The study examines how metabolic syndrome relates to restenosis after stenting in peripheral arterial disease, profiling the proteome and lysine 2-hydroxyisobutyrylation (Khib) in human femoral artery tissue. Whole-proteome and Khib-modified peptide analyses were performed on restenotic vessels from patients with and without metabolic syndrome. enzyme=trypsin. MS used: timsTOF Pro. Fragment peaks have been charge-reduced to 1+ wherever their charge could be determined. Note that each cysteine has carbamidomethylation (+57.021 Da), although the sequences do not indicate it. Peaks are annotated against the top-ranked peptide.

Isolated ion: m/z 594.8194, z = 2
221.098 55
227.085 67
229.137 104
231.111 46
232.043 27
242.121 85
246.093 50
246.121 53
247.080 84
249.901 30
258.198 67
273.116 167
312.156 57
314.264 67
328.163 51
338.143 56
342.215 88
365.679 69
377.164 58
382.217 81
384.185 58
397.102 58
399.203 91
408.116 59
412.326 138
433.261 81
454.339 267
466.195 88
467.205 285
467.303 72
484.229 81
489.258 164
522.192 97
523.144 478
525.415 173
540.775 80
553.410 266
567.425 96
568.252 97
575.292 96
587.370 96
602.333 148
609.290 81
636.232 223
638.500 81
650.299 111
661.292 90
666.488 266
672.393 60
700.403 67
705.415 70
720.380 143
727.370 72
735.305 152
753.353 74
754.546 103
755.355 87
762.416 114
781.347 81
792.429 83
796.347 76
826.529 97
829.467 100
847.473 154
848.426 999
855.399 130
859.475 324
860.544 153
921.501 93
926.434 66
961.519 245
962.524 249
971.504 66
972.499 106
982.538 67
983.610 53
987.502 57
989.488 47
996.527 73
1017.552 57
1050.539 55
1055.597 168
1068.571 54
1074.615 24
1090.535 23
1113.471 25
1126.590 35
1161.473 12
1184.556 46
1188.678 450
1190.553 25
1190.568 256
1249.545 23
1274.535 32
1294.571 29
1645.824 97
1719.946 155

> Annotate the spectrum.
y(5) 523.144
y(6) 636.232
y(7) 735.305
b(4) 454.339
b(5) 553.410
b(6) 666.488
b(7) 826.529
b(10) 1055.597
a(5) 525.415
a(6) 638.500

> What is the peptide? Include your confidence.
KVLLVLCGGDD
Posterior probability: 99%

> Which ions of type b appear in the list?
b4, b5, b6, b7 and b10.

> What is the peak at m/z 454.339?
m/z: 454.339 | Ion: b(4) | Description: the first 4 residues (KVLL), charge 1+